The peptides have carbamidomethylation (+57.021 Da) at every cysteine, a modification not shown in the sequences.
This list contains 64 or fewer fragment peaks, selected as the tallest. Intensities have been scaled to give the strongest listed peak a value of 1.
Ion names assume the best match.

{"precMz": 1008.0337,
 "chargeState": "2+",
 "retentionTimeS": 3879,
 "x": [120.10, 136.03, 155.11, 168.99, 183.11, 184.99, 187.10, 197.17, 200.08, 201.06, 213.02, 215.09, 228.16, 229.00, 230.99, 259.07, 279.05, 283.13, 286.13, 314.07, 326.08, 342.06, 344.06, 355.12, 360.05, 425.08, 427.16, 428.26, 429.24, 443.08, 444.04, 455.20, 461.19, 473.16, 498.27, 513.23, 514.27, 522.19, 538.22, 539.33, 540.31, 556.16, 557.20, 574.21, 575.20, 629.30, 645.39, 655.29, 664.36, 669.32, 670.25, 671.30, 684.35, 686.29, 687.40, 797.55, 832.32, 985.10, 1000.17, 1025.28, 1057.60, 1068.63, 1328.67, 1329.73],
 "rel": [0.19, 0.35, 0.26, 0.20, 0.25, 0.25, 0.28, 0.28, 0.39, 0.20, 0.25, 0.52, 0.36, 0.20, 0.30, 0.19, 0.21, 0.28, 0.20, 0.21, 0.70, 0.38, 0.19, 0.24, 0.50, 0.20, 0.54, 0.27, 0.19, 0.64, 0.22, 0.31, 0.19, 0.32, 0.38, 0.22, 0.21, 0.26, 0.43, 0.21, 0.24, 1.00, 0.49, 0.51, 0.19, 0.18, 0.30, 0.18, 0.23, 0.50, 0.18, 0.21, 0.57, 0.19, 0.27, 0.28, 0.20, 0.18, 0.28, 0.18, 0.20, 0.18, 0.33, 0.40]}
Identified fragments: y1 at 155.11, y4 at 427.16, y5 at 498.27, y6 at 684.35, y10 at 1068.63, y12 at 1328.67, b2 at 215.09, b3 at 344.06, b4 at 473.16, b5 at 574.21, b6 at 687.40, b2-18 at 197.17, b4-18 at 455.20, b5-18 at 556.16, b6-18 at 669.32, a2 at 187.10, y3 or b3-18 at 326.08, imm(Y) at 136.03, b5-18 13C at 557.20, b5 13C at 575.20, b6-18 13C at 670.25
Match: ITEETIPYGTLIWATGNK(+8), probability 0.99
Theoretical neutral mass: 2014.0503 Da
Mass error: +1.3 ppm
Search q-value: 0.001
Neutral mass: 2014.053 Da

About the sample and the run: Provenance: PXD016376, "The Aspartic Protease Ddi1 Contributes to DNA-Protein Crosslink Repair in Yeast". The origin of the sample is Saccharomyces cerevisiae. Recorded for this sample: material: chromatin fraction. Proteolysis: trypsin. MS instrument: Orbitrap Fusion | fragmentation: HCD. Fragments were measured at unit resolution, so match them within 0.5 m/z.